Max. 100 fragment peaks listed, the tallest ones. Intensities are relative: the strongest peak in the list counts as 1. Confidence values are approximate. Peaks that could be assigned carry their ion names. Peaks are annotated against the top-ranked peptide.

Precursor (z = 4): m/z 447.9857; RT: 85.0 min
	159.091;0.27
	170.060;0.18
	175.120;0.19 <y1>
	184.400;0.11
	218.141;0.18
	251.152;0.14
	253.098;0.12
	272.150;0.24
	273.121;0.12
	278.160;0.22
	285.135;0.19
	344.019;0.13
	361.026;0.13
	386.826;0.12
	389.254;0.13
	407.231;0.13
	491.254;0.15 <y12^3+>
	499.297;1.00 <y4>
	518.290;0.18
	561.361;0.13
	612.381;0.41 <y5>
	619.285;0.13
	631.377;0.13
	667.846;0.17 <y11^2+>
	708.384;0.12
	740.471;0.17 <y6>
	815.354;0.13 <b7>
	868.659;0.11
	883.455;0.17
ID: AVFHMDNAYKIPNIR (0.99)
Mods: none
Formula: C81H125N23O21S
Theoretical neutral mass: 1787.9141 Da
Error: -0.2 ppm
Matched intensity: 39%
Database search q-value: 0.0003
From protein: Xanthine dehydrogenase/oxidase (Xdh, Q00519)
Organism: Mus musculus

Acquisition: The sample was prepared from Mus musculus. Peptides were generated by digestion with trypsin. These are HCD spectra acquired on Orbitrap Exploris 480.